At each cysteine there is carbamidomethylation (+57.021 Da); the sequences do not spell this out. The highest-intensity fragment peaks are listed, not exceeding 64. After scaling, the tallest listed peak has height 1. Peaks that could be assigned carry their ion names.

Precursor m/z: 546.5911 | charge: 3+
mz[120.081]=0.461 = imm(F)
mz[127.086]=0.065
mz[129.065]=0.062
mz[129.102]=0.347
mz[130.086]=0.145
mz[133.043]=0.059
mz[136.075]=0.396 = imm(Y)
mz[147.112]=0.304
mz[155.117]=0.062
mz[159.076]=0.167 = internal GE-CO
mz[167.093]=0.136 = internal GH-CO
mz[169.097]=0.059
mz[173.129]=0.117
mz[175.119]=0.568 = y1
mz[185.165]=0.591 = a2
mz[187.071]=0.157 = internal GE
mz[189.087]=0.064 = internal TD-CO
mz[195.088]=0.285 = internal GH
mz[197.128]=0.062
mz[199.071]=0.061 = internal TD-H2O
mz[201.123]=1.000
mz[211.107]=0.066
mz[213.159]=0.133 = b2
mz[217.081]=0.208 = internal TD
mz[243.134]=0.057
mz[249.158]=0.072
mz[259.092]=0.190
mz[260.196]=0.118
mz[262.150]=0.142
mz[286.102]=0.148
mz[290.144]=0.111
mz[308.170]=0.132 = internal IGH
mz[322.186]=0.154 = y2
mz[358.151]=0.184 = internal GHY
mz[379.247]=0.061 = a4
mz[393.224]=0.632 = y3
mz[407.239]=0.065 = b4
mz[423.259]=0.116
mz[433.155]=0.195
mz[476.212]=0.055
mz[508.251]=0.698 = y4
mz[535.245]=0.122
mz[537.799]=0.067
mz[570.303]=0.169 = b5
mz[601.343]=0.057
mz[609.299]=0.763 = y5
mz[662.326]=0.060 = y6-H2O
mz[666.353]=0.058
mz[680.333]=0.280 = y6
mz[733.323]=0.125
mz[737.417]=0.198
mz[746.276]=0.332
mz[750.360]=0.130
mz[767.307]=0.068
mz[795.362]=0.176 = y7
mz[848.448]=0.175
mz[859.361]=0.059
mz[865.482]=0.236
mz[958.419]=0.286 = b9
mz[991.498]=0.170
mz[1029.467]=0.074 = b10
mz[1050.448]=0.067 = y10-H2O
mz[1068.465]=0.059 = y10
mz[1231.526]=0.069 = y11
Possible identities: {"VIGHYSGEDATDAFR": "secure"}
Molecular formula: C71H104N20O25; Error: +2.0 ppm; Explained intensity: 57%; Bond coverage: 10 of 14; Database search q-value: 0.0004; Observed mass: 1636.751 Da

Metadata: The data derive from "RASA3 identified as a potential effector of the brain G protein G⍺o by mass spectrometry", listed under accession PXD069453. Sampled organism(s): Mus musculus. Sample conditions: material: whole brain lysate immunoprecipitate; treatment: anti-Gαo IP, GDP; dose: 100 µM nucleotide; extract: gel plug in-gel tryptic digest. Protease: trypsin. Instrument = Q Exactive Plus; fragmentation = HCD.